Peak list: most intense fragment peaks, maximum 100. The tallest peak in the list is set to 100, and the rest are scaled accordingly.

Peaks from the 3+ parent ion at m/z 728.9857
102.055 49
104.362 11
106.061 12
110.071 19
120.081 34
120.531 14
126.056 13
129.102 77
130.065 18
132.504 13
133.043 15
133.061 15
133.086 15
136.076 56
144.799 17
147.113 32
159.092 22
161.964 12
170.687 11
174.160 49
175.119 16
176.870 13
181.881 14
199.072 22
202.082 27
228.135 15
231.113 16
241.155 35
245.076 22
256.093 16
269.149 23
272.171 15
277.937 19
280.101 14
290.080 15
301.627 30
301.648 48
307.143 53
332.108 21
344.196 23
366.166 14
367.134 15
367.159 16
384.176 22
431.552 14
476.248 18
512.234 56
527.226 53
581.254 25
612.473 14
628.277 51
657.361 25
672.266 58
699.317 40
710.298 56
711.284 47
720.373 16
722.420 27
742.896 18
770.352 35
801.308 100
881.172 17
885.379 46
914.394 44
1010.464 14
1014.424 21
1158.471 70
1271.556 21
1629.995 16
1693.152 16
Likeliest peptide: [Delta:H(2)C(2)]-ELDQC[Carbamidomethyl]EILGSEDAATGYC[Carbamidomethyl]K (prob. 90%)
Calculated monoisotopic mass: 2183.9351 Da
Error: +0.1 ppm
Intensity explained: 53%
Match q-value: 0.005
Species: Xenopus laevis
Annotation: {"147.113": "y(1)", "307.143": "y(2)", "527.226": "y(4)", "628.277": "y(5)", "699.317": "y(6)", "770.352": "y(7)", "885.379": "y(8)", "1014.424": "y(9)", "1158.471": "y(11)", "1271.556": "y(12)", "269.149": "b(2)", "384.176": "b(3)", "512.234": "b(4)", "672.266": "b(5)", "801.308": "b(6)", "914.394": "b(7)", "129.102": "y(1)-H2O", "366.166": "b(3)-H2O", "241.155": "a(2)", "245.076": "internal-ED", "290.080": "internal-C[Carbamidomethyl]E", "332.108": "internal-SED", "102.055": "Imm-E", "133.043": "Imm-C(cam)", "136.076": "Imm-Y"}

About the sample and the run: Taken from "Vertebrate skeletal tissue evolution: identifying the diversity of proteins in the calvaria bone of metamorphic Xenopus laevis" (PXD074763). The sample originates from Xenopus laevis. Sample conditions: material: calvaria bone (frontoparietal); time: stage NF60 (metamorphic tadpole). Digestion of the proteins employed trypsin. Note that the data were acquired on Q Exactive HF-X with HCD fragmentation.